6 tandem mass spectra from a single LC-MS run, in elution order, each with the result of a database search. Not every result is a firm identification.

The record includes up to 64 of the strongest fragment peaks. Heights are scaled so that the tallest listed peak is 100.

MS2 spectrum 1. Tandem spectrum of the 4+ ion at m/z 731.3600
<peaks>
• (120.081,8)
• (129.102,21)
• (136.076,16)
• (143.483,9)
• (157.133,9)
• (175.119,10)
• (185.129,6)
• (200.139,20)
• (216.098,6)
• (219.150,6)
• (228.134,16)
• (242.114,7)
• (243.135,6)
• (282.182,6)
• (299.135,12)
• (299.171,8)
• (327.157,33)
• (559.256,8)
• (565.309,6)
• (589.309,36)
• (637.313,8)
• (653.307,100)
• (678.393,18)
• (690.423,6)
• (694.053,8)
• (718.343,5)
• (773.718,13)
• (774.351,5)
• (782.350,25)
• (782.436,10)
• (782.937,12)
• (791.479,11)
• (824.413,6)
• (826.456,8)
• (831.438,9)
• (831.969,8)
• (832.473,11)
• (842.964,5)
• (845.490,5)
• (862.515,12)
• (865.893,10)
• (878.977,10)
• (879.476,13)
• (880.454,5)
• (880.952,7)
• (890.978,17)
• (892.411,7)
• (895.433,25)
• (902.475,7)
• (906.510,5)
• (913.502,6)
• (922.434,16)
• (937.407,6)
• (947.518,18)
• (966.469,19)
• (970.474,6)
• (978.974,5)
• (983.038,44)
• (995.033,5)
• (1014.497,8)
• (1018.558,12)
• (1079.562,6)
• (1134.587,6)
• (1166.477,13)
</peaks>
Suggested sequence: not identified

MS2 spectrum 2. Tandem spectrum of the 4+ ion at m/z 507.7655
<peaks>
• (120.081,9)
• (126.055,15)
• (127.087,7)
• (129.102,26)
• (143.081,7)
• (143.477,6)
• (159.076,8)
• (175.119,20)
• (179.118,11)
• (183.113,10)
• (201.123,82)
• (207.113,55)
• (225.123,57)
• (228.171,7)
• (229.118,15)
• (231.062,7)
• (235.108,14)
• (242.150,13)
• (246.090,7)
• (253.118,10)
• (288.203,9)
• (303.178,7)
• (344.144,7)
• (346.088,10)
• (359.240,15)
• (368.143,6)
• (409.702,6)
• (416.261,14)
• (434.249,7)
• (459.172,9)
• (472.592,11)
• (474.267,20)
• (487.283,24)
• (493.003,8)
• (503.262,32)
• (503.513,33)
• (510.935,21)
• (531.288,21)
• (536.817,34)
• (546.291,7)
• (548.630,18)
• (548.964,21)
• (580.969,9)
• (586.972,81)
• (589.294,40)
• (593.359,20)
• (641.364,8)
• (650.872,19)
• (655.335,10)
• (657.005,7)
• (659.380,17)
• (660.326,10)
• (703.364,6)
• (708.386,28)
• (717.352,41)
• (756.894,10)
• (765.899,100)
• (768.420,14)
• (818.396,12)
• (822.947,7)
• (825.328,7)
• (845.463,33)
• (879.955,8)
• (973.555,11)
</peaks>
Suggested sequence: (ac)-QVDLDDDIVKWKDIQR (0.60)
Ion assignments:
<peaks>
• (120.081,9) [unknown]
• (126.055,15) [unknown]
• (127.087,7) [unknown]
• (129.102,26) [unknown]
• (143.081,7) [a1]
• (143.477,6) [unknown]
• (159.076,8) [unknown]
• (175.119,20) [y1]
• (179.118,11) [unknown]
• (183.113,10) [unknown]
• (201.123,82) [internal DL-28]
• (207.113,55) [unknown]
• (225.123,57) [unknown]
• (228.171,7) [internal VK]
• (229.118,15) [internal DL]
• (231.062,7) [internal DD]
• (235.108,14) [unknown]
• (242.150,13) [a2]
• (246.090,7) [unknown]
• (253.118,10) [b2-17]
• (288.203,9) [unknown]
• (303.178,7) [y2]
• (344.144,7) [internal DLD]
• (346.088,10) [internal DDD]
• (359.240,15) [unknown]
• (368.143,6) [b3-17]
• (409.702,6) [unknown]
• (416.261,14) [y3]
• (434.249,7) [y10^3+]
• (459.172,9) [internal DLDD]
• (472.592,11) [y11^3+]
• (474.267,20) [unknown]
• (487.283,24) [y7^2+]
• (493.003,8) [unknown]
• (503.262,32) [parent-18^4+]
• (503.513,33) [parent-17^4+]
• (510.935,21) [y12^3+]
• (531.288,21) [y4]
• (536.817,34) [y8^2+]
• (546.291,7) [unknown]
• (548.630,18) [y13^3+]
• (548.964,21) [y13^3+ M+1]
• (580.969,9) [unknown]
• (586.972,81) [y14^3+]
• (589.294,40) [unknown]
• (593.359,20) [y9^2+]
• (641.364,8) [unknown]
• (650.872,19) [y10^2+]
• (655.335,10) [unknown]
• (657.005,7) [unknown]
• (659.380,17) [y5]
• (660.326,10) [unknown]
• (703.364,6) [unknown]
• (708.386,28) [y11^2+]
• (717.352,41) [unknown]
• (756.894,10) [y12-18^2+]
• (765.899,100) [y12^2+]
• (768.420,14) [unknown]
• (818.396,12) [unknown]
• (822.947,7) [unknown]
• (825.328,7) [b7-18]
• (845.463,33) [y6]
• (879.955,8) [y14^2+]
• (973.555,11) [y7]
</peaks>

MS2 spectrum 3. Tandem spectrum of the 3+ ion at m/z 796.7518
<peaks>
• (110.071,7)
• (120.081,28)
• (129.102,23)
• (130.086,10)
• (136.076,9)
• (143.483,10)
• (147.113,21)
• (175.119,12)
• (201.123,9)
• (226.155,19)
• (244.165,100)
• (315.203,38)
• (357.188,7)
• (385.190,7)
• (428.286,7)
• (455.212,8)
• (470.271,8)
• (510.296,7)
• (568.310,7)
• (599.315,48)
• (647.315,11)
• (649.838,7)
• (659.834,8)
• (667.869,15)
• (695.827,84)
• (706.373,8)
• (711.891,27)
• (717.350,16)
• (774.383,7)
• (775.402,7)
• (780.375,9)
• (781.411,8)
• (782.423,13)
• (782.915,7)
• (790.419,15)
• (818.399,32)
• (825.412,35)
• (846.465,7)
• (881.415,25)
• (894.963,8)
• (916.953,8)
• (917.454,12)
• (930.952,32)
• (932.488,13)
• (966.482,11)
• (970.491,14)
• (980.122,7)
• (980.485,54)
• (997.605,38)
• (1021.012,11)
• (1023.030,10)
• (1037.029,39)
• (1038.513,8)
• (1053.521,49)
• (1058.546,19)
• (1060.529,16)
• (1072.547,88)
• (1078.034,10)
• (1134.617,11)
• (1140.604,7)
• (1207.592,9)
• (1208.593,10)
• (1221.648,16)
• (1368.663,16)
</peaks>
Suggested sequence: unknown

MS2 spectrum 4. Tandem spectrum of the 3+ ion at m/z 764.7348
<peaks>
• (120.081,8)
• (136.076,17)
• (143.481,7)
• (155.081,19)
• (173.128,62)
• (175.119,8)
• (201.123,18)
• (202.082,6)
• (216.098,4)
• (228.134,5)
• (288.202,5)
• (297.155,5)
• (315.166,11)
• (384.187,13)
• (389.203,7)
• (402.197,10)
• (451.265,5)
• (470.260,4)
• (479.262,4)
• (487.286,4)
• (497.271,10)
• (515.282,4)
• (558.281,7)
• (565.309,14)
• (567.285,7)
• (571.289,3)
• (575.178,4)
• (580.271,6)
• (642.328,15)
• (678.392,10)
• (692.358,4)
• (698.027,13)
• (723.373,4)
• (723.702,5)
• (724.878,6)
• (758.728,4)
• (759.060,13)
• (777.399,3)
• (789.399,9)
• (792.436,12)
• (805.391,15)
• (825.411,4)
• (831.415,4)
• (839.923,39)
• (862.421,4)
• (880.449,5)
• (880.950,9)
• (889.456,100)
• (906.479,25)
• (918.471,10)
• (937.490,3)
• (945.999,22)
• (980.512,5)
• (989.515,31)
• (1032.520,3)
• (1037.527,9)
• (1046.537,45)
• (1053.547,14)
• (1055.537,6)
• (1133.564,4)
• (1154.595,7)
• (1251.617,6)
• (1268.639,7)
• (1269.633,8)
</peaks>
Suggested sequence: SLNSIVTELENKRIDW(diox)QSK (0.35)
Ion assignments:
<peaks>
• (120.081,8) [unknown]
• (136.076,17) [unknown]
• (143.481,7) [unknown]
• (155.081,19) [unknown]
• (173.128,62) [a2]
• (175.119,8) [unknown]
• (201.123,18) [b2]
• (202.082,6) [internal NS]
• (216.098,4) [internal QS]
• (228.134,5) [internal LN]
• (288.202,5) [unknown]
• (297.155,5) [b3-18]
• (315.166,11) [b3]
• (384.187,13) [b4-18]
• (389.203,7) [unknown]
• (402.197,10) [b4]
• (451.265,5) [unknown]
• (470.260,4) [unknown]
• (479.262,4) [unknown]
• (487.286,4) [a5]
• (497.271,10) [b5-18]
• (515.282,4) [b5]
• (558.281,7) [unknown]
• (565.309,14) [unknown]
• (567.285,7) [unknown]
• (571.289,3) [unknown]
• (575.178,4) [unknown]
• (580.271,6) [y4]
• (642.328,15) [unknown]
• (678.392,10) [unknown]
• (692.358,4) [unknown]
• (698.027,13) [y17^3+]
• (723.373,4) [unknown]
• (723.702,5) [unknown]
• (724.878,6) [y11^2+]
• (758.728,4) [parent-18^3+]
• (759.060,13) [parent-17^3+]
• (777.399,3) [unknown]
• (789.399,9) [y12^2+]
• (792.436,12) [unknown]
• (805.391,15) [unknown]
• (825.411,4) [unknown]
• (831.415,4) [y13-17^2+]
• (839.923,39) [y13^2+]
• (862.421,4) [unknown]
• (880.449,5) [y14-18^2+]
• (880.950,9) [y14-17^2+]
• (889.456,100) [y14^2+]
• (906.479,25) [unknown]
• (918.471,10) [unknown]
• (937.490,3) [y15-17^2+]
• (945.999,22) [y15^2+]
• (980.512,5) [y16-18^2+]
• (989.515,31) [y16^2+]
• (1032.520,3) [unknown]
• (1037.527,9) [y17-18^2+]
• (1046.537,45) [y17^2+]
• (1053.547,14) [unknown]
• (1055.537,6) [unknown]
• (1133.564,4) [unknown]
• (1154.595,7) [unknown]
• (1251.617,6) [unknown]
• (1268.639,7) [unknown]
• (1269.633,8) [unknown]
</peaks>

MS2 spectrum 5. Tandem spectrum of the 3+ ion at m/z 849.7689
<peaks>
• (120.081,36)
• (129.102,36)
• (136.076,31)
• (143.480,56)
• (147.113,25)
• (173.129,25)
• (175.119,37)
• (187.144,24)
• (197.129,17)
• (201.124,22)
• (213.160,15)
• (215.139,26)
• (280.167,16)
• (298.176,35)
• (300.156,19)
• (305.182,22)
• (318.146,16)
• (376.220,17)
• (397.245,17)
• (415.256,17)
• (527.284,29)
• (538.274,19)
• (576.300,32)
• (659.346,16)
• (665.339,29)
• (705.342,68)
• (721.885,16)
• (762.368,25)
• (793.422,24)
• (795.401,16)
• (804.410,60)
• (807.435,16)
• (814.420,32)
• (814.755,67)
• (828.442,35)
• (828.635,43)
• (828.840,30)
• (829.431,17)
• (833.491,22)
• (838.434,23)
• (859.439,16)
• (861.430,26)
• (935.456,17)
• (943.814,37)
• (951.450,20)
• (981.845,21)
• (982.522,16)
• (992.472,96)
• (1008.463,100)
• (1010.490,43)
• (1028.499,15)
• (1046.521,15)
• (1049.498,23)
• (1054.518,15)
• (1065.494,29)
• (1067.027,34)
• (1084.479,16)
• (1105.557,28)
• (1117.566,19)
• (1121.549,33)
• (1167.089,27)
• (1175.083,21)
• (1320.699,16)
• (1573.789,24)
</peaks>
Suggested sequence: ITTVLNM(cam)KP(ox)EEILGMVEEAAGTK (0.60); else ITTVLNM(cam)KPEEILGM(ox)VEEAAGTK (0.05); else ITTVLNMK(cam)PEEILGM(ox)VEEAAGTK (0.05)
These differ only in where the modification sits.
Ion assignments (best match):
<peaks>
• (120.081,36) [unknown]
• (129.102,36) [y1-18]
• (136.076,31) [unknown]
• (143.480,56) [unknown]
• (147.113,25) [y1]
• (173.129,25) [unknown]
• (175.119,37) [unknown]
• (187.144,24) [a2]
• (197.129,17) [b2-18]
• (201.124,22) [unknown]
• (213.160,15) [unknown]
• (215.139,26) [b2]
• (280.167,16) [unknown]
• (298.176,35) [b3-18]
• (300.156,19) [unknown]
• (305.182,22) [y3]
• (318.146,16) [unknown]
• (376.220,17) [y4]
• (397.245,17) [b4-18]
• (415.256,17) [b4]
• (527.284,29) [unknown]
• (538.274,19) [unknown]
• (576.300,32) [y6]
• (659.346,16) [unknown]
• (665.339,29) [b11^2+]
• (705.342,68) [y7]
• (721.885,16) [b12^2+]
• (762.368,25) [unknown]
• (793.422,24) [unknown]
• (795.401,16) [unknown]
• (804.410,60) [y8]
• (807.435,16) [unknown]
• (814.420,32) [unknown]
• (814.755,67) [unknown]
• (828.442,35) [unknown]
• (828.635,43) [unknown]
• (828.840,30) [unknown]
• (829.431,17) [unknown]
• (833.491,22) [unknown]
• (838.434,23) [unknown]
• (859.439,16) [y16^2+]
• (861.430,26) [unknown]
• (935.456,17) [y9]
• (943.814,37) [unknown]
• (951.450,20) [unknown]
• (981.845,21) [unknown]
• (982.522,16) [unknown]
• (992.472,96) [y10]
• (1008.463,100) [unknown]
• (1010.490,43) [y18^2+]
• (1028.499,15) [unknown]
• (1046.521,15) [unknown]
• (1049.498,23) [unknown]
• (1054.518,15) [unknown]
• (1065.494,29) [unknown]
• (1067.027,34) [y19^2+]
• (1084.479,16) [unknown]
• (1105.557,28) [y11]
• (1117.566,19) [unknown]
• (1121.549,33) [unknown]
• (1167.089,27) [y21^2+]
• (1175.083,21) [unknown]
• (1320.699,16) [unknown]
• (1573.789,24) [unknown]
</peaks>

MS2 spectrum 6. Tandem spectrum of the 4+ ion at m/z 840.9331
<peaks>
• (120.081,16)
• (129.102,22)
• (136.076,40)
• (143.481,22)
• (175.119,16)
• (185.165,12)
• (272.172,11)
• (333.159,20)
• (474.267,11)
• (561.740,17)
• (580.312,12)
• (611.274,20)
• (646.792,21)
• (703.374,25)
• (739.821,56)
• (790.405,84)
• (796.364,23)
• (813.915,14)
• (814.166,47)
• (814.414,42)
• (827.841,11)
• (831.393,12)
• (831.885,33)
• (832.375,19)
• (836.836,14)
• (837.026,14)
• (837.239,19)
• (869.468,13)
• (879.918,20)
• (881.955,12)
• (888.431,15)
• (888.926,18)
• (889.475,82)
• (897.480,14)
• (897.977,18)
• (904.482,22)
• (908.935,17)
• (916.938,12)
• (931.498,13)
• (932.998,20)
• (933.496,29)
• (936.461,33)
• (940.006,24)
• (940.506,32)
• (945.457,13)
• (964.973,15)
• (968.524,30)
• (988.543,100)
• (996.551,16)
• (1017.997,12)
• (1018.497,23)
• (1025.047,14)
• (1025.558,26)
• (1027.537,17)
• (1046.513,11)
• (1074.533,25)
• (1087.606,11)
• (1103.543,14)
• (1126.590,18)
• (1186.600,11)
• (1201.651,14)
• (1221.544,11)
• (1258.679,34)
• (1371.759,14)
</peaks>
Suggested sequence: M(ox)K(cm)PGC(cam)EQFAVAADIALGGVLGNVVVSTQDIAR (0.25); else MK(cm)P(ox)GC(cam)EQFAVAADIALGGVLGNVVVSTQDIAR (0.05)
These differ only in where the modification sits.
Ion assignments (best match):
<peaks>
• (120.081,16) [immonium F]
• (129.102,22) [unknown]
• (136.076,40) [unknown]
• (143.481,22) [unknown]
• (175.119,16) [y1]
• (185.165,12) [unknown]
• (272.172,11) [unknown]
• (333.159,20) [unknown]
• (474.267,11) [y4]
• (561.740,17) [unknown]
• (580.312,12) [unknown]
• (611.274,20) [unknown]
• (646.792,21) [unknown]
• (703.374,25) [y6]
• (739.821,56) [unknown]
• (790.405,84) [y7]
• (796.364,23) [unknown]
• (813.915,14) [unknown]
• (814.166,47) [unknown]
• (814.414,42) [unknown]
• (827.841,11) [unknown]
• (831.393,12) [unknown]
• (831.885,33) [unknown]
• (832.375,19) [b15^2+]
• (836.836,14) [unknown]
• (837.026,14) [unknown]
• (837.239,19) [unknown]
• (869.468,13) [unknown]
• (879.918,20) [b16-18^2+]
• (881.955,12) [unknown]
• (888.431,15) [unknown]
• (888.926,18) [b16^2+]
• (889.475,82) [y8]
• (897.480,14) [unknown]
• (897.977,18) [unknown]
• (904.482,22) [unknown]
• (908.935,17) [unknown]
• (916.938,12) [unknown]
• (931.498,13) [unknown]
• (932.998,20) [unknown]
• (933.496,29) [unknown]
• (936.461,33) [unknown]
• (940.006,24) [unknown]
• (940.506,32) [unknown]
• (945.457,13) [unknown]
• (964.973,15) [unknown]
• (968.524,30) [unknown]
• (988.543,100) [y9]
• (996.551,16) [unknown]
• (1017.997,12) [unknown]
• (1018.497,23) [unknown]
• (1025.047,14) [unknown]
• (1025.558,26) [unknown]
• (1027.537,17) [unknown]
• (1046.513,11) [unknown]
• (1074.533,25) [unknown]
• (1087.606,11) [y10]
• (1103.543,14) [unknown]
• (1126.590,18) [unknown]
• (1186.600,11) [unknown]
• (1201.651,14) [y11]
• (1221.544,11) [unknown]
• (1258.679,34) [y12]
• (1371.759,14) [y13]
</peaks>

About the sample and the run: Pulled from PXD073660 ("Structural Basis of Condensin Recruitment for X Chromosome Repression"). The sample was sourced from Caenorhabditis elegans. Experimental condition: treatment: BS3 cross-linking; dose: 0.5 mM BS3; extract: in-gel trypsin digest of cross-linked bands. Protease: trypsin. The instrument in this experiment was Orbitrap Ascend.